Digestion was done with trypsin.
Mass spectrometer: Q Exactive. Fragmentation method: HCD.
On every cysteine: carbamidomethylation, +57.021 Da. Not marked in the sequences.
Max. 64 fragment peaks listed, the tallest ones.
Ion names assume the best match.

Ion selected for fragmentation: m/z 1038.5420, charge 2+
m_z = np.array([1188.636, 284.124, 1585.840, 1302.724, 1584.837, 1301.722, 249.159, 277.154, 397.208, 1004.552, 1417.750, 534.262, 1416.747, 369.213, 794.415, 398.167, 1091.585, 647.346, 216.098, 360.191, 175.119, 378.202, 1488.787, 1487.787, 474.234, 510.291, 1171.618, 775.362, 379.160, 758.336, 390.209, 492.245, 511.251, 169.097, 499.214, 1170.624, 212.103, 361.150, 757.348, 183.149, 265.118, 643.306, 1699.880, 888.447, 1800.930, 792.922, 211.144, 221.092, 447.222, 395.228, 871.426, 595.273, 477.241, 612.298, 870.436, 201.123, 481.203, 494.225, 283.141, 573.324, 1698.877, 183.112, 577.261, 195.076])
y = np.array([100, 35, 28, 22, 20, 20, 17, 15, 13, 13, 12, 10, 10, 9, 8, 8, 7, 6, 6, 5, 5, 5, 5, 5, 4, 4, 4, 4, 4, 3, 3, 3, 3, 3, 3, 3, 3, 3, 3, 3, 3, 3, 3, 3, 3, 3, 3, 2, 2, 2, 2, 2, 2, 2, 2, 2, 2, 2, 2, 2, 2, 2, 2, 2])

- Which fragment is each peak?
  - y12, 1188.636
- PAD internal, 284.124
- y16 13C, 1585.840
- y13 13C, 1302.724
- y16, 1584.837
- y13, 1301.722
- a2, 249.159
- b2, 277.154
- PADL internal, 397.208
- y10, 1004.552
- y14 13C, 1417.750
- y6, 534.262
- y14, 1416.747
- y8, 794.415
- NPAD internal, 398.167
- y11, 1091.585
- y7, 647.346
- TN internal, 216.098
- b3-H2O, 360.191
- y1, 175.119
- b3, 378.202
- y15 13C, 1488.787
- y15, 1487.787
- b4-H2O, 474.234
- y12-NH3, 1171.618
- b7, 775.362
- YTN internal, 379.160
- b7-NH3, 758.336
- y4, 390.209
- b4, 492.245
- PA internal, 169.097
- y12-H2O, 1170.624
- NP internal, 212.103
- YTN-H2O internal, 361.150
- b7-H2O, 757.348
- LP-CO internal, 183.149
- YT internal, 265.118
- b6-NH3, 643.306
- y17 13C, 1699.880
- b8, 888.447
- y16^2+, 792.922
- LP internal, 211.144
- LPSP internal, 395.228
- b8-NH3, 871.426
- y5, 477.241
- b8-H2O, 870.436
- NPA internal, 283.141
- y17, 1698.877

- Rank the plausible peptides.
  IYTNPADLPSPIFLGSGSAR, high

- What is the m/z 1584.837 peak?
  Assignment for m/z 1584.837: y16, i.e. the last 16 residues (PADLPSPIFLGSGSAR), charge 1+.